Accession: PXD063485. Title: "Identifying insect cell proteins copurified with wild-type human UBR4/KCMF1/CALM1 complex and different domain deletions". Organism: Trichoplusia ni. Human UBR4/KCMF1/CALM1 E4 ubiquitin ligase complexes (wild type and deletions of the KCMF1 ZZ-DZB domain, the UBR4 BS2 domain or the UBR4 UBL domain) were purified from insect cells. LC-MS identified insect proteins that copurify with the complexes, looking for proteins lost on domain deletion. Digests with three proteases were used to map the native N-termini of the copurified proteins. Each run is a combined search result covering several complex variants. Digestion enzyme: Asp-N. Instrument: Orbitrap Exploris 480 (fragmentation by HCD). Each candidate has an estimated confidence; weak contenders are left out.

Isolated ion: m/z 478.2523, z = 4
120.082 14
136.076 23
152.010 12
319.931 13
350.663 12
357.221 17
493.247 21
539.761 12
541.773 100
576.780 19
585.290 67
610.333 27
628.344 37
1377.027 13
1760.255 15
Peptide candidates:
1. SLRSPSLSPFRDFGTSR	fairly confident, 90%
Formula: C83H132N26O26; Intensity explained: 75%; Bonds covered: 5 of 16; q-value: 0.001; From protein: AT-rich interactive domain-containing protein 4A isoform X2 (LOC113504862, A0A7E5WQX1); Residues: 950-966; Protein's organism: Trichoplusia ni; Neutral mass: 1908.980 Da; Cleavage: one end was not made by the enzyme; Order not shown by the fragments: S1-R3, S4-S6, F10-R17
Fragment ions: 120.082 immonium F | 357.221 b3 | 493.247 y8++ | 541.773 y9++ | 576.780 y10-NH3++ | 585.290 y10++ | 610.333 b6-H2O | 628.344 b6